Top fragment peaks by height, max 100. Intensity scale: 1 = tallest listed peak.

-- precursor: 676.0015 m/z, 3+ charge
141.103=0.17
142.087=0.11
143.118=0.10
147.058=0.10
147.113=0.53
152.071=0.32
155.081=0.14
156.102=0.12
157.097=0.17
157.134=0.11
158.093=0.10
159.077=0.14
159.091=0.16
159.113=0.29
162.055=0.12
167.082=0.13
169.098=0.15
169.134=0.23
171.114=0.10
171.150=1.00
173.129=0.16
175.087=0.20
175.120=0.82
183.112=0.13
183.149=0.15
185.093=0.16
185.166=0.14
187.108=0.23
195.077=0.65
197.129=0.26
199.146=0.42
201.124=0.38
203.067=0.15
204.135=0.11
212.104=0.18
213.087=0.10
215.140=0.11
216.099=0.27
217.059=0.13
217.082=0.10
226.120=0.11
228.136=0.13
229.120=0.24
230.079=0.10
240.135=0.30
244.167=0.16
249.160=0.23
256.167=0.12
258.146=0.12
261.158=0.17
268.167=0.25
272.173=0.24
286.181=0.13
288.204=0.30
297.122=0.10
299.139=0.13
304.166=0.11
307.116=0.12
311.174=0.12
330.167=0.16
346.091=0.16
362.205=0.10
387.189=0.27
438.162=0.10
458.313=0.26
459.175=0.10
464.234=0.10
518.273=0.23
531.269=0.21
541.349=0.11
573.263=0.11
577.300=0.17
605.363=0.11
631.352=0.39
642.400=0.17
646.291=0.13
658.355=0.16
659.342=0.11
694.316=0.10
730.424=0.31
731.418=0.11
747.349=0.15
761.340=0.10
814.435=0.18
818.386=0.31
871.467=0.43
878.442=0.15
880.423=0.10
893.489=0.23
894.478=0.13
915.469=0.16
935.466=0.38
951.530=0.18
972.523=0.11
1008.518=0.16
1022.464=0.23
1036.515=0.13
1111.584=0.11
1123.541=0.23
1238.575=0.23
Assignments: y1 at 175.120, y2 at 288.204, y4 at 458.313, y8 at 878.442, y9 at 935.466, y10 at 1036.515, b2 at 199.146, b3 at 286.181, y1-NH3 at 158.093, y5-CH4SO at 541.349, y6-CH4SO at 642.400, y9-CH4SO at 871.467, b3-H2O at 268.167, a2 at 171.150, int(TGG) at 216.099, int(GGD) at 230.079
Best hit: VVSVSDSTTNTGGDTM[Oxidation]GIIR (probable)
PTMs: oxidation on M16
Calculated monoisotopic mass: 2024.9684 Da
Precursor error: +7.0 ppm
Cleavages seen: 8 of 19
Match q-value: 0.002
Protein match: Uncharacterized protein (KsCSTR_48360, Q1PVQ6)
Organism: Kuenenia stuttgartiensis
Observed mass: 2024.983 Da
Stretches of unproven order: V4-N10, G13-M16, G17-I18

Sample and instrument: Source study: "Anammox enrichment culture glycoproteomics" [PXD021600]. The study covers Candidatus Kuenenia stuttgartensis and Candidatus Brocadia sapporoensis. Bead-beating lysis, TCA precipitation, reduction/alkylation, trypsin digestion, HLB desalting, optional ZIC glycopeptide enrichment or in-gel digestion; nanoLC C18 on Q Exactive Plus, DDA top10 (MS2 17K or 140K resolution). Recorded for this sample: material: enrichment culture biomass. Digestion of the proteins employed trypsin. Fragmentation was carried out by HCD.